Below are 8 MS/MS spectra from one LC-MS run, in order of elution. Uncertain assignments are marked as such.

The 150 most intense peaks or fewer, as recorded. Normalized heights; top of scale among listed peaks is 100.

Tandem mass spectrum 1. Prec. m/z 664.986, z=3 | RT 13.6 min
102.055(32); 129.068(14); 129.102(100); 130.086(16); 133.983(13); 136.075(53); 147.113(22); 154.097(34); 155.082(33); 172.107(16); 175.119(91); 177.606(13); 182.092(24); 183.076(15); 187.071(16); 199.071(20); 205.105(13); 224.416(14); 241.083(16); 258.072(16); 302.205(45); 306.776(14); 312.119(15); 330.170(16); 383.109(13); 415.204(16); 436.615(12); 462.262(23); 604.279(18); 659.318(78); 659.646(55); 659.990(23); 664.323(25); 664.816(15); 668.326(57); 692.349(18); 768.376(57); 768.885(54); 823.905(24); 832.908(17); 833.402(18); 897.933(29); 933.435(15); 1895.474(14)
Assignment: QAEESLKERDDTETSVR 90%
Fragment ions: 102.06 -> imm(E) | 172.11 -> a2 | 175.12 -> y1 | 182.09 -> b2-H2O | 183.08 -> b2-NH3 | 312.12 -> b3-NH3 | 462.26 -> y4 | 604.28 -> y10(2+) | 659.32 -> precursor-NH3(3+) | 668.33 -> y11(2+) | 692.35 -> y6 | 768.38 -> y13(2+) | 768.89 -> y13(2+)+i | 823.91 -> y14-H2O(2+) | 832.91 -> y14(2+) | 833.40 -> y14(2+)+i

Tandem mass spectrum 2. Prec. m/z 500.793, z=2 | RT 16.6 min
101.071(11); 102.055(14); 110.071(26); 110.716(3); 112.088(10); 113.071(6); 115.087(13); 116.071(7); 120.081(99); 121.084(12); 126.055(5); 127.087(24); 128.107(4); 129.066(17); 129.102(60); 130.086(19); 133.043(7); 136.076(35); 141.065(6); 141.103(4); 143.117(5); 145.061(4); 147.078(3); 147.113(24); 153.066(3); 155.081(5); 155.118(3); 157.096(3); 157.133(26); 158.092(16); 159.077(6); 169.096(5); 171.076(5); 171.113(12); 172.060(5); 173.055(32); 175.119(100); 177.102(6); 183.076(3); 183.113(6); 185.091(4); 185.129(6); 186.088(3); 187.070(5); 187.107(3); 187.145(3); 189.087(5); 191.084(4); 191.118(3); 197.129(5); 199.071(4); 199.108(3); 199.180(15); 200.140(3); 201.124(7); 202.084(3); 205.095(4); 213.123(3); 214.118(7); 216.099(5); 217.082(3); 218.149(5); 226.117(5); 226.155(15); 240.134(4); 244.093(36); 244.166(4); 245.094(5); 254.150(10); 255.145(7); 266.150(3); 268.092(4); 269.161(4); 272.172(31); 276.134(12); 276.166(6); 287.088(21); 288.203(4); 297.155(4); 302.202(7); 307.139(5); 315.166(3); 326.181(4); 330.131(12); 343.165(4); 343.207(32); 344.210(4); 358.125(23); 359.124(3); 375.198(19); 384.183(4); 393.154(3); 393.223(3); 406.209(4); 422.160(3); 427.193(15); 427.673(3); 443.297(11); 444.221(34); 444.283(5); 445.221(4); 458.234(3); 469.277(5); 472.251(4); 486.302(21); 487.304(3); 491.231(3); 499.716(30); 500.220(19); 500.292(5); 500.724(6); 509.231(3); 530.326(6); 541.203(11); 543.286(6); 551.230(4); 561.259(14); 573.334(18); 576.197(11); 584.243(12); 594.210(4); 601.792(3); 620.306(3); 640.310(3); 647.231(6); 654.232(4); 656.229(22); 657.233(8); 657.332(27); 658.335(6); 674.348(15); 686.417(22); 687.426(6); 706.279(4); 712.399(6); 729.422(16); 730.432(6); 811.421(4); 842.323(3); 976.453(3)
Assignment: VASGLSTLPR 90%
Fragment ions: 112.09 -> imm(R-NH3) | 143.12 -> a2 | 158.09 -> y1-NH3 | 171.11 -> b2 | 175.12 -> y1 | 240.13 -> b3-H2O | 255.15 -> y2-NH3 | 272.17 -> y2 | 297.16 -> b4-H2O | 315.17 -> b4 | 469.28 -> y4-NH3 | 486.30 -> y4 | 487.30 -> y4+i | 573.33 -> y5 | 686.42 -> y6 | 687.43 -> y6+i | 729.42 -> b8 | 730.43 -> b8+i

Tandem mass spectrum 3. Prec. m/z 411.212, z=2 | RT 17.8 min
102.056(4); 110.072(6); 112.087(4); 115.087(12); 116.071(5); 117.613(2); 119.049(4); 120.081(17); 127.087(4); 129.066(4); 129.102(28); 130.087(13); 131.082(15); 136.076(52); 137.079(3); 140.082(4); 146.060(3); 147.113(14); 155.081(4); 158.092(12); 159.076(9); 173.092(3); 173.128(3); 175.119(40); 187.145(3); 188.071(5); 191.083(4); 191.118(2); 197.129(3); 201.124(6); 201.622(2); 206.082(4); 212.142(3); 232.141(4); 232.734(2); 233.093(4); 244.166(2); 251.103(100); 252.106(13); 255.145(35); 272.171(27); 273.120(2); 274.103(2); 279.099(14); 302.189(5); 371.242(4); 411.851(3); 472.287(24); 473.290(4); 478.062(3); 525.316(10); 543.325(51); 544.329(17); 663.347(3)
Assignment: DYATVPR 90%
Fragment ions: 112.09 -> imm(R-NH3) | 136.08 -> imm(Y) | 137.08 -> imm(Y)+i | 155.08 -> AT-H2O internal | 158.09 -> y1-NH3 | 173.09 -> AT internal | 173.13 -> TV-CO internal | 175.12 -> y1 | 197.13 -> VP internal | 201.12 -> TV internal | 251.10 -> a2 | 252.11 -> a2+i | 255.15 -> y2-NH3 | 272.17 -> y2 | 279.10 -> b2 | 371.24 -> y3 | 472.29 -> y4 | 473.29 -> y4+i | 525.32 -> y5-H2O | 543.33 -> y5 | 544.33 -> y5+i

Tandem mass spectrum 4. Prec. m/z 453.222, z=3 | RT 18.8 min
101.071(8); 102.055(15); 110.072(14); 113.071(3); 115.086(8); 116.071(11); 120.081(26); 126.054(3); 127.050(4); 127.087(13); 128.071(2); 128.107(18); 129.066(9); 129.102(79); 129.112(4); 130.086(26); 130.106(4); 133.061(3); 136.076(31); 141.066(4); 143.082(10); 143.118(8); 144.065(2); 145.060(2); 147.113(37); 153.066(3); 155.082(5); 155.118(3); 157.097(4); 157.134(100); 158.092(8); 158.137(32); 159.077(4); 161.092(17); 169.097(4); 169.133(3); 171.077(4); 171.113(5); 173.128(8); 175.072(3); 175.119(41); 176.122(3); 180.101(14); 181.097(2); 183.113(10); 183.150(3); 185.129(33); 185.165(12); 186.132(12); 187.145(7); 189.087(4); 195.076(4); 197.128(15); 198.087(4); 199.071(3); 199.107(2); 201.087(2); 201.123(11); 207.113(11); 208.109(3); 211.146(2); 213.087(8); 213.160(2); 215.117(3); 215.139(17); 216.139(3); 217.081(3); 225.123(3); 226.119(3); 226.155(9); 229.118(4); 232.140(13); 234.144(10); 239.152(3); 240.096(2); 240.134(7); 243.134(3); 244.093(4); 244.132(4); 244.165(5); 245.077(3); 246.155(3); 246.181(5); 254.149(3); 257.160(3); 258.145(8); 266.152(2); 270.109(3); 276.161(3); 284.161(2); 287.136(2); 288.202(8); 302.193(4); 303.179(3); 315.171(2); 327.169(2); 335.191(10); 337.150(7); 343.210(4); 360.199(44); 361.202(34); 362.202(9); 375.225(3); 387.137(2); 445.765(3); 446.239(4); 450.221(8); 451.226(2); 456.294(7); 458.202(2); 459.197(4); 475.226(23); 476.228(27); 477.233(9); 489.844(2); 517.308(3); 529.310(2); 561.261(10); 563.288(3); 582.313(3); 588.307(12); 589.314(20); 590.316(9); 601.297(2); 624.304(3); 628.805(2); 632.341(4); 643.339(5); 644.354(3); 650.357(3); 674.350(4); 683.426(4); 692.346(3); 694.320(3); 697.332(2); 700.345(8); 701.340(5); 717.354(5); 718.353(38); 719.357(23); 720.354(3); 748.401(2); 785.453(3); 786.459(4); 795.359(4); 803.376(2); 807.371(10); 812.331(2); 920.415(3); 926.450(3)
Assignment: unknown

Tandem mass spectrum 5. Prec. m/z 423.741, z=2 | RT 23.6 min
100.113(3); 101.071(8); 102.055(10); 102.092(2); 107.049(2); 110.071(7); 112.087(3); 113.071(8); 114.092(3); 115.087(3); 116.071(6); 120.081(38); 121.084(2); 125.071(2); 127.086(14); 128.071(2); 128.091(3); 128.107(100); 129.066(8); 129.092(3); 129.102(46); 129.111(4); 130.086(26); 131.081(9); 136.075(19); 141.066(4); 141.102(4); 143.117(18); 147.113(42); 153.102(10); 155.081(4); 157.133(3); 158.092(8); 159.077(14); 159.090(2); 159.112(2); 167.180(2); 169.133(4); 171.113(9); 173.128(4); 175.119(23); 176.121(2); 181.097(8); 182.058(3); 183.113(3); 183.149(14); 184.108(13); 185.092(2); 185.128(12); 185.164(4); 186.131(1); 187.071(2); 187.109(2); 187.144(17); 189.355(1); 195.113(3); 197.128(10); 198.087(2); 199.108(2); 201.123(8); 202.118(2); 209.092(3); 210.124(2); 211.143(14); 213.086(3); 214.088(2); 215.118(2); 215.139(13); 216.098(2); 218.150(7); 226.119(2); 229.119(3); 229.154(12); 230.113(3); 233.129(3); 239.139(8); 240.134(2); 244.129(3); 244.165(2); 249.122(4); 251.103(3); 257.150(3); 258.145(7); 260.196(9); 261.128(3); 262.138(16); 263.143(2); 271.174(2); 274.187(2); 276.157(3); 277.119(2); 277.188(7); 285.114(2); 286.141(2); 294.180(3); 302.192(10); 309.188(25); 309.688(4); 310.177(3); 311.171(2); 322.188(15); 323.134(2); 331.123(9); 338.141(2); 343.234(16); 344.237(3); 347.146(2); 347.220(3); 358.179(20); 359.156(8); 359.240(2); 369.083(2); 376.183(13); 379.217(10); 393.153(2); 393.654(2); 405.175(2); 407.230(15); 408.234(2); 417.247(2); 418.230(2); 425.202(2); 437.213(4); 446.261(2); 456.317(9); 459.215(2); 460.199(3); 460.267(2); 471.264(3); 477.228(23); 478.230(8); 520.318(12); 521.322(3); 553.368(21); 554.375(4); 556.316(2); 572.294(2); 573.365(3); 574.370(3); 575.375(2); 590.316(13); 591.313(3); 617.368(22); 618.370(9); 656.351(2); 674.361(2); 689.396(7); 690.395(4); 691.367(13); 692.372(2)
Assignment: AGTPIM[Oxidation]LK 85%
Fragment ions: 101.07 -> a2 | 129.07 -> b2 | 129.10 -> y1-H2O | 130.09 -> y1-NH3 | 147.11 -> y1 | 202.12 -> a3 | 230.11 -> b3 | 260.20 -> y2 | 277.19 -> y5-CH4SO(2+) | 309.19 -> y5(2+) | 309.69 -> y5(2+)+i | 343.23 -> y3-CH4SO | 344.24 -> y3-CH4SO+i | 379.22 -> y7-H2O(2+) | 407.23 -> y3 | 408.23 -> y3+i | 456.32 -> y4-CH4SO | 520.32 -> y4 | 521.32 -> y4+i | 553.37 -> y5-CH4SO | 554.38 -> y5-CH4SO+i | 617.37 -> y5 | 618.37 -> y5+i

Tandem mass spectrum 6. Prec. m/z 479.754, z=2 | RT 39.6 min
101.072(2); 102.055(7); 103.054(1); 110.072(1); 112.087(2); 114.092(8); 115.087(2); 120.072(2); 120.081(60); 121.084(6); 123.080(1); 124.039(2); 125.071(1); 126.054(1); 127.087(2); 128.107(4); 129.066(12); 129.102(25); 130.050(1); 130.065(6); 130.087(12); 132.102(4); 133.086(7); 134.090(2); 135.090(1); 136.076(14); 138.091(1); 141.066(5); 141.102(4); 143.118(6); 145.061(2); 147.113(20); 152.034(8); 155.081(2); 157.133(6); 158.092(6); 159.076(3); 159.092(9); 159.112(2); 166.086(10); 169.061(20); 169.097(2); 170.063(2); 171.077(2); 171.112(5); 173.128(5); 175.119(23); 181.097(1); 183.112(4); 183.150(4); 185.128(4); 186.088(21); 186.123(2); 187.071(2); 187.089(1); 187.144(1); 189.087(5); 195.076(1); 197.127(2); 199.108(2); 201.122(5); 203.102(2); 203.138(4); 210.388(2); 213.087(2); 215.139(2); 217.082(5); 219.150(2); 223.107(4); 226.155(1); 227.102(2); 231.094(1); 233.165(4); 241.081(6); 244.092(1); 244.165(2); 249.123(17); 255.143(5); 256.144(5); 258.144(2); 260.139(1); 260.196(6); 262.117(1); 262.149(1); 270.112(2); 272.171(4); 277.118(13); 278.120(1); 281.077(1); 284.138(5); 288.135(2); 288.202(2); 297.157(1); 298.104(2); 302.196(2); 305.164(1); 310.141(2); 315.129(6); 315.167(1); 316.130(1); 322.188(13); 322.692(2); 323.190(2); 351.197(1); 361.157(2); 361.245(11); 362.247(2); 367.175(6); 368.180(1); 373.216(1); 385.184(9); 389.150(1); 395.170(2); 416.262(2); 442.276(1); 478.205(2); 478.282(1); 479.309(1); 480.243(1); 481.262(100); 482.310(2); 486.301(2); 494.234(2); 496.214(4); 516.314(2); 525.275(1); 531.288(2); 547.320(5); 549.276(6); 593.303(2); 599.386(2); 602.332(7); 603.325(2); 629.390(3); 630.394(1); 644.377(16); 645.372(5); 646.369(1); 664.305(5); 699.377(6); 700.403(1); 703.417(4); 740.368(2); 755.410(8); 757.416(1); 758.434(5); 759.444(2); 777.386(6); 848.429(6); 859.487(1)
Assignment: GQEPWTLK 90%
Fragment ions: 101.07 -> imm(Q) | 102.06 -> imm(E) | 129.10 -> y1-H2O | 130.09 -> y1-NH3 | 147.11 -> y1 | 158.09 -> a2 | 159.09 -> imm(W) | 169.06 -> b2-NH3 | 170.06 -> b2-NH3+i | 186.09 -> b2 | 260.20 -> y2 | 298.10 -> b3-NH3 | 315.13 -> b3 | 316.13 -> b3+i | 361.25 -> y3 | 362.25 -> y3+i | 367.18 -> PWT-H2O internal | 368.18 -> PWT-H2O internal+i | 385.18 -> PWT internal | 547.32 -> y4 | 644.38 -> y5 | 755.41 -> y6-H2O

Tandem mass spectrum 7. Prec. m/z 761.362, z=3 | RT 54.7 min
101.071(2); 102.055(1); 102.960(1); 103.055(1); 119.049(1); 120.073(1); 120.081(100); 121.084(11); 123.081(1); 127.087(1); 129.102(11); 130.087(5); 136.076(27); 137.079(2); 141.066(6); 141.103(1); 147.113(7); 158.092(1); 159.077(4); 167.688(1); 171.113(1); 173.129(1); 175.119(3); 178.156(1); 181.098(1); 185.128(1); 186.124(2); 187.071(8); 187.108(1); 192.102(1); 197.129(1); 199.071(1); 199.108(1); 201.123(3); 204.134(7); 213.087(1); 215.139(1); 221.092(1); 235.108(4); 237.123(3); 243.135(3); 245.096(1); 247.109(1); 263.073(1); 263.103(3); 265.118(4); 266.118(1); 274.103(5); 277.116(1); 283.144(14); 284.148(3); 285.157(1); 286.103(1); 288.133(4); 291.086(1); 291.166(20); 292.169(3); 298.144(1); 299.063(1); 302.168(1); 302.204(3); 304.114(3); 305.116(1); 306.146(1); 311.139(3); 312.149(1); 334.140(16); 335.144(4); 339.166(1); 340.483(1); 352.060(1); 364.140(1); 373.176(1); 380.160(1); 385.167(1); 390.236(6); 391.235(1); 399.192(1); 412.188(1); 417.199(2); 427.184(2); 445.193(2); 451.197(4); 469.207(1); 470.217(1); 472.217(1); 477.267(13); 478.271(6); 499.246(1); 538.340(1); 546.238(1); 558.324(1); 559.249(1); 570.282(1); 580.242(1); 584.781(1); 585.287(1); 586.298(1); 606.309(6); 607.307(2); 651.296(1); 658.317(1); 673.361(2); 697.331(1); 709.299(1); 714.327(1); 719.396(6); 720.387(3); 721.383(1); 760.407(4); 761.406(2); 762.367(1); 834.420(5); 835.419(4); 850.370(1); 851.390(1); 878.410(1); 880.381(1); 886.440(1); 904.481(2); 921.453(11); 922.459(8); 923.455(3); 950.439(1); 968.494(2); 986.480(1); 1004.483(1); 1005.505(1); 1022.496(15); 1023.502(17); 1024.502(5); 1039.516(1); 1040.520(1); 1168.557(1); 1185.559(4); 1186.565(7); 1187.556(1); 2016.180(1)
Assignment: no peptide assigned
Seems to contain ions of: ADFYTSDLESVSGK (2+), giving 147.11 -> y1 | 187.07 -> b2 | 204.13 -> y2 | 291.17 -> y3 | 334.14 -> b3 | 390.24 -> y4 | 477.27 -> y5 | 606.31 -> y6 | 719.40 -> y7 | 834.42 -> y8 | 921.45 -> y9 | 1022.50 -> y10 | 1185.56 -> y11

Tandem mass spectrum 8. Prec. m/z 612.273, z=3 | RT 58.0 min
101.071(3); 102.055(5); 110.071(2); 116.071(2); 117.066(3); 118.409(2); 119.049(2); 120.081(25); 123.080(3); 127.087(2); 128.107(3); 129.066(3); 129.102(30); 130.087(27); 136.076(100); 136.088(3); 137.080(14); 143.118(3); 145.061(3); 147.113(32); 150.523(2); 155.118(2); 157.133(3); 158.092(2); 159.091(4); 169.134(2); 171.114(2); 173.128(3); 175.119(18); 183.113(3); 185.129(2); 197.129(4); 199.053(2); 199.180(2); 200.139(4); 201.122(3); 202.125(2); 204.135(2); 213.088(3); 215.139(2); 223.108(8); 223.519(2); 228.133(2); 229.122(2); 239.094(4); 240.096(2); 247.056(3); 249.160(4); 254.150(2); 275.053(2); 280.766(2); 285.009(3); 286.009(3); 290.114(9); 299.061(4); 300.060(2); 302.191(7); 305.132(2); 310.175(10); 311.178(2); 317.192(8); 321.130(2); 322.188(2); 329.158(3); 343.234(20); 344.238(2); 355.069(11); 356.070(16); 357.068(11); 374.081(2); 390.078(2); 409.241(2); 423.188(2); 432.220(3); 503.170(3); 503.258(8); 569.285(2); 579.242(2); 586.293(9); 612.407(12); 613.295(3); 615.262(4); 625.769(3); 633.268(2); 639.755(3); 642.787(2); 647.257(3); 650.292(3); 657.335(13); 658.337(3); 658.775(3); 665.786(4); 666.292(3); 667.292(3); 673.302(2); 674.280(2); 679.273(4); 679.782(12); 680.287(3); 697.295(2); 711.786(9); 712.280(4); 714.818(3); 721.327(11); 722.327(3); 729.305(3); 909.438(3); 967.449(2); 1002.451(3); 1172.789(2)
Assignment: no confident match

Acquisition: Sampled organism(s): Phaeodactylum tricornutum. Sample conditions: strain: Pt1 CCMP2561; material: cells; time: 7 days. Proteolytic enzyme: trypsin. The fragmentation method was HCD, and the measurements were made on Q Exactive HF.